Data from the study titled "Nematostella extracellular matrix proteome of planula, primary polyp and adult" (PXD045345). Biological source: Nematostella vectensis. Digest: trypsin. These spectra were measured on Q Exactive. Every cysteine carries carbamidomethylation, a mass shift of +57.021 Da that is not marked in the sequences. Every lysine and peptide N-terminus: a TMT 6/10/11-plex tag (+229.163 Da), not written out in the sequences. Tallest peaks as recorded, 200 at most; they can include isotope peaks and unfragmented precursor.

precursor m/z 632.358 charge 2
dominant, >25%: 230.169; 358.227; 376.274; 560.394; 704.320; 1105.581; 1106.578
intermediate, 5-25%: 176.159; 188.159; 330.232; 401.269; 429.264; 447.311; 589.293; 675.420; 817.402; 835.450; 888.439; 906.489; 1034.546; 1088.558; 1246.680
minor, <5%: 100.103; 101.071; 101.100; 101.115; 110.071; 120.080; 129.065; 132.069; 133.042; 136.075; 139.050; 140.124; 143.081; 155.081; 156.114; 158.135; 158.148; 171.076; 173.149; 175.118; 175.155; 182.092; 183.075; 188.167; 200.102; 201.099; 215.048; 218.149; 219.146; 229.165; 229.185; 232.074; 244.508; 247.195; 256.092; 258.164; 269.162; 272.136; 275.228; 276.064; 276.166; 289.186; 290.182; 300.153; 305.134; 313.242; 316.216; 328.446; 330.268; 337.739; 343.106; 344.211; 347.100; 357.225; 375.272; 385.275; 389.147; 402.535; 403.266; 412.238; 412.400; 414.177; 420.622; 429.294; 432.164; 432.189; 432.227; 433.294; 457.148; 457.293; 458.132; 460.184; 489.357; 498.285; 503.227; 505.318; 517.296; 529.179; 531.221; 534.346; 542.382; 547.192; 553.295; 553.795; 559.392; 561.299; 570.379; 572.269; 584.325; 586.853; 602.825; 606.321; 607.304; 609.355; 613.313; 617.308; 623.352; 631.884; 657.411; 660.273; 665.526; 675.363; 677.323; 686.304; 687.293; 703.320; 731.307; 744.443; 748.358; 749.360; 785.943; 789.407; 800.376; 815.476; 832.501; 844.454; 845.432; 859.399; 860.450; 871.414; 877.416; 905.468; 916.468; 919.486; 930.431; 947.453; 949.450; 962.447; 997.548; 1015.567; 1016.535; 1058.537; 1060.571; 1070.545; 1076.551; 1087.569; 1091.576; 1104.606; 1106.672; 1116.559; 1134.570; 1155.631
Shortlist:
- QACDLAK 0.99
Elemental formula: C48[13C]8H96N12[15N]2O16S
Theoretical neutral mass: 1262.7059 Da
Bonds covered: 6 of 6
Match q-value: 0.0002
Protein's organism: Nematostella vectensis
Neutral mass: 1262.701 Da
Identified fragments: y_1 = 376.274, y_2 = 447.311, y_3 = 560.394, y_4 = 675.420, y_5 = 835.450, y_6 = 906.489, b_1 = 358.227, b_2 = 429.264, b_3 = 589.293, b_4 = 704.320, b_5 = 817.402, b_6 = 888.439, y_3-H2O = 542.382, y_4-H2O = 657.411, b_2-NH3 = 412.238, b_3-NH3 = 572.269, b_4-H2O = 686.304, b_4-NH3 = 687.293, b_5-NH3 = 800.376, b_6-NH3 = 871.414, a_1 = 330.232, a_2 = 401.269, a_3 = 561.299, a_5 = 789.407, a_6 = 860.450, p-H2O 2+ = 623.352, AC internal = 232.074, CD internal = 276.064, DLA internal = 300.153, ACD internal = 347.100, CDL internal = 389.147, ACDL internal = 460.184, immonium Q = 101.071, immonium C(cam) = 133.042, intact tag = 230.169